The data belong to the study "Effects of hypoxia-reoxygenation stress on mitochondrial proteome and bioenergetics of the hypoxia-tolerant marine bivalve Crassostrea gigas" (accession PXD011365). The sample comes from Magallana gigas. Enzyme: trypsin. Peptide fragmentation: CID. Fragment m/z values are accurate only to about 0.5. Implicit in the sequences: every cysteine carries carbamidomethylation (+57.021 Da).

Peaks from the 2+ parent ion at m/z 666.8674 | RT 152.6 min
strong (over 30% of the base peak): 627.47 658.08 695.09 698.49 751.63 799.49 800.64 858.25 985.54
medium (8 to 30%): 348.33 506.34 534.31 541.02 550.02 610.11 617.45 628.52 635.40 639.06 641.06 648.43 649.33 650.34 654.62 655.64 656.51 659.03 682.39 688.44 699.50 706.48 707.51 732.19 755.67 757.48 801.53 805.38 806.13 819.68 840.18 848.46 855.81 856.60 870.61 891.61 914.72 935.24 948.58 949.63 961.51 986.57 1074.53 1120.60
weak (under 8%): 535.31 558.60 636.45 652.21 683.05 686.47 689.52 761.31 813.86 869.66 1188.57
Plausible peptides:
1. SFLWTAPELLR [99%]
PTMs: none
Formula: C64H97N15O16
Mass error: -2.6 ppm
Intensity explained: 47%
Bond coverage: 5 of 10
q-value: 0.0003
Neutral mass: 1331.720 Da
Order taken from the database: S1-F2, P7-R11
Ions assigned: b3 348.33; a4 506.34; b4 534.31; b4 isotope 535.31; y9^2 550.02; b5-18 617.45; y5 627.47; y5 isotope 628.52; b5 635.40; b5 isotope 636.45; prec-18^2 658.08; b6-18 688.44; b6-18 isotope 689.52; y6 698.49; y6 isotope 699.50; b6 706.48; b6 isotope 707.51; y7 799.49; y7 isotope 800.64; y8 985.54; y8 isotope 986.57